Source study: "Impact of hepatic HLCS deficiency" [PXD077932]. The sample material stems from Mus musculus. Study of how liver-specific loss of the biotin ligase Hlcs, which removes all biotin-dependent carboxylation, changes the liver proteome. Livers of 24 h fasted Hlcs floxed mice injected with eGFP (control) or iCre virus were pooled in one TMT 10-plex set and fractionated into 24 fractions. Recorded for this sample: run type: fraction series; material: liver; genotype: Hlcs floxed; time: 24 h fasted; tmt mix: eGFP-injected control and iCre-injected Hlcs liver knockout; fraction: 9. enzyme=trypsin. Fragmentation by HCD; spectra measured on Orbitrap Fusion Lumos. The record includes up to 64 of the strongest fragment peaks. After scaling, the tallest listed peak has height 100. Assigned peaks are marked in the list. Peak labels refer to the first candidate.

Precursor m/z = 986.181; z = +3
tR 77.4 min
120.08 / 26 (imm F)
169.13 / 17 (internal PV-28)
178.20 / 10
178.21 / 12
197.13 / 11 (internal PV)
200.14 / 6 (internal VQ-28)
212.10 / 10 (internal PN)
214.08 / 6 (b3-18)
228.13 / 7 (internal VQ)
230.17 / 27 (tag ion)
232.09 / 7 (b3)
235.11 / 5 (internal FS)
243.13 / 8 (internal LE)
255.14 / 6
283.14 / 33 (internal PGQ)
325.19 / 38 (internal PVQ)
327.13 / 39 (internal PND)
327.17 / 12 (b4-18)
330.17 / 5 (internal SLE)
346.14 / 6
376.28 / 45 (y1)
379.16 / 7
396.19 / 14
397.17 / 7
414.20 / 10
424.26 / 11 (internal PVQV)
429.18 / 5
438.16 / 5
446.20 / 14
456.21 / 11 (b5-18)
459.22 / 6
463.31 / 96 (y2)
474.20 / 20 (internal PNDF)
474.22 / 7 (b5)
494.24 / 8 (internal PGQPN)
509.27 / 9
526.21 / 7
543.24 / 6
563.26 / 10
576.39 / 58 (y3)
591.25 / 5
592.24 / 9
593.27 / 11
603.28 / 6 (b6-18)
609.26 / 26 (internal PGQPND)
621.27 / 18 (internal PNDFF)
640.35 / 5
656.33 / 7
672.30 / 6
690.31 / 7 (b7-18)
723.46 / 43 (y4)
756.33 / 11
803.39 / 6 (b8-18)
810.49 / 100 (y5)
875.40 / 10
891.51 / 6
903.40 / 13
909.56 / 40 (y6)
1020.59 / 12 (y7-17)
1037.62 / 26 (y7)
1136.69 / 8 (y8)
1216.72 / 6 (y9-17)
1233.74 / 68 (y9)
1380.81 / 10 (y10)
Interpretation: SGSLEFSIPGQPNDFFPVQVSFISK(tmt) [very strong, 99%]
Modifications: a TMT 6/10/11-plex tag on K25
Calculated monoisotopic mass: 2955.5221 Da
From protein: Coatomer subunit delta (Arcn1, Q5XJY5)
Protein positions: 451-475
Organism: Mus musculus
Precursor neutral mass: 2955.521 Da
Order not fixed by the main ion series: S1-S3, L4-E5, F6-F15